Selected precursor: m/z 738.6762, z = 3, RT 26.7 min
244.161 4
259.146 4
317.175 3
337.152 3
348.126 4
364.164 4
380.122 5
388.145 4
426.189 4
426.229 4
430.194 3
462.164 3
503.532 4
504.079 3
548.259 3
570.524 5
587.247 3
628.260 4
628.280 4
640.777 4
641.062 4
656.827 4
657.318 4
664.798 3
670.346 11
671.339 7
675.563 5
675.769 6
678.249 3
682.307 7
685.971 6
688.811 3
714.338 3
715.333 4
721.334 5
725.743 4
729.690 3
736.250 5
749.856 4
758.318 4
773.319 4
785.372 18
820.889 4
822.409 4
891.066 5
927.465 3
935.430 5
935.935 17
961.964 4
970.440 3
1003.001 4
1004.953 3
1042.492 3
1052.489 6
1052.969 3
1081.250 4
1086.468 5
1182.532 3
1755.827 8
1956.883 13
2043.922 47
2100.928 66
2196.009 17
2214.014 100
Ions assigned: 670.346 (y6); 785.372 (y7); 656.827 (y11 2+); 714.338 (y12 2+); 749.856 (y13 2+); 820.889 (y15 2+); 1755.827 (y16); 935.430 (y17 2+); 1956.883 (y18); 2043.922 (y19); 2100.928 (y20); 715.333 (b14 2+); 426.229 (y4-H2O); 1052.489 (y9-H2O); 1182.532 (y10-NH3); 970.440 (y18-NH3 2+); 628.260 (b7-NH3); 2214.014 (precursor); 388.145 (SNDA internal)
Peptide call: IGSSNDAAADLEREDPEEAPK
Chance of being right: 0.65
Alternatives: LGSSNDAAADLEREDPEEAPK (0.30)
Precursor neutral mass: 2213.007 Da

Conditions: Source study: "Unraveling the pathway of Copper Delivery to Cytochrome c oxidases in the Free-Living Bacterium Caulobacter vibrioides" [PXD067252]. This sample is of Caulobacter vibrioides NA1000 origin. Washed cell pellets lysed by pressure disruption with 0.01% SDS; FASP with DTT/iodoacetamide and overnight trypsin digestion; nanoElute C18 25 cm nano-LC coupled to timsTOF Pro, DDA-PASEF, Mascot search. Conditions of this sample: strain: NA1000; material: whole cells. The proteins underwent trypsin digestion. Mass spectrometer used: timsTOF Pro.